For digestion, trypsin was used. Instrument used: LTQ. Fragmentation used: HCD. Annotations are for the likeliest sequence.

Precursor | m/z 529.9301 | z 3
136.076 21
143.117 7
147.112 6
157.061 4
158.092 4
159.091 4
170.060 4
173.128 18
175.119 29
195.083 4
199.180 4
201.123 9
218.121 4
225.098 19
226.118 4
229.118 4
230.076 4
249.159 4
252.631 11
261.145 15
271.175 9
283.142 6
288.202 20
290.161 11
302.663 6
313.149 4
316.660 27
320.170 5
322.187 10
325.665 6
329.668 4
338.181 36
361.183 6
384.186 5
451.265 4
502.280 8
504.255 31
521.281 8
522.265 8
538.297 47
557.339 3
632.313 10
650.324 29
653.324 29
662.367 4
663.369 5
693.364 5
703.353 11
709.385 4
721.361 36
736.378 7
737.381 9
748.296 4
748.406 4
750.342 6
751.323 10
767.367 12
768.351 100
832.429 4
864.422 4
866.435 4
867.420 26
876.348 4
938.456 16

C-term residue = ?
Arginine (R).

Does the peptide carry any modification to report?
Yes. Modification entry: deamidation on N9.

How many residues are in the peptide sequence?
The peptide has 14 residues.

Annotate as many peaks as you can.
136.076 → imm. Y
158.092 → y1-NH3
173.128 → SL-CO internal
175.119 → y1
201.123 → SL internal
218.121 → b4 2+
225.098 → b2
252.631 → b5-H2O 2+
271.175 → y2-NH3
288.202 → y2
313.149 → PSQ internal
316.660 → b6-H2O 2+
320.170 → b3-H2O
325.665 → b6 2+
338.181 → b3
361.183 → b7 2+
384.186 → PSQA internal
451.265 → y3
504.255 → b5-H2O
522.265 → b5
538.297 → y4
632.313 → b6-H2O
650.324 → b6
653.324 → y5
693.364 → a7
703.353 → b7-H2O
721.361 → b7
750.342 → y6-H2O
751.323 → y6-NH3
768.351 → y6
867.420 → y7
938.456 → y8

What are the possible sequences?
HSLPSQAVN[Deamidated]DSYLR 99%